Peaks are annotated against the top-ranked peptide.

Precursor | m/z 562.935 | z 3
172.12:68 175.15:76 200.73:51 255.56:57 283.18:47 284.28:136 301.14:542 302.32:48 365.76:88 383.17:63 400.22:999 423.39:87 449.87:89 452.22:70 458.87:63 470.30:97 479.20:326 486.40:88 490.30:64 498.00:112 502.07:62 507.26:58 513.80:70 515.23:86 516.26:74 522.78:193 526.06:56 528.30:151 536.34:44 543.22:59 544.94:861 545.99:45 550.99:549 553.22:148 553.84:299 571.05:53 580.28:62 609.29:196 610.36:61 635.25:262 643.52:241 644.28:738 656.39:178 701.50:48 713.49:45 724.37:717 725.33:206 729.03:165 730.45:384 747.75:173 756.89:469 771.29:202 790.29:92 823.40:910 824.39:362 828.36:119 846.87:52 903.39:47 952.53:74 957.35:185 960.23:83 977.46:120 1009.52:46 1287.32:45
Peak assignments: 175.15 y1 | 200.73 y3^2 | 365.76 y6^2 | 383.17 y3-NH3 | 400.22 y3 | 449.87 y8-H2O^2 | 458.87 y8^2 | 470.30 b9-H2O^2 | 479.20 b9^2 | 486.40 b4 | 507.26 y9-H2O^2 | 513.80 b10-H2O^2 | 515.23 a5 | 522.78 b10^2 | 528.30 y4 | 543.22 b5 | 580.28 b11^2 | 635.25 b12-H2O^2 | 643.52 y5 | 644.28 b12^2 | 656.39 b6 | 730.45 y6 | 756.89 b14^2 | 771.29 b7 | 828.36 b8 | 957.35 b9
Proposed peptides:
1. RITDGLDGESDQPQR: secure, 99%
Chemical formula: C67H111N23O28
Calculated mass: 1685.7969 Da
Matched intensity: 44%
Neutral mass: 1685.783 Da

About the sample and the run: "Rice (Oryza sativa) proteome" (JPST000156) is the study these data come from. The sample originates from Oryza sativa. Experimental condition: material: undifferentiated cultured cells; extract: tryptic digest; fraction: IEF fraction 1. Proteins were proteolysed with trypsin. Spectra from LTQ Orbitrap. Low-resolution MS/MS; allow 0.5 m/z on fragment masses.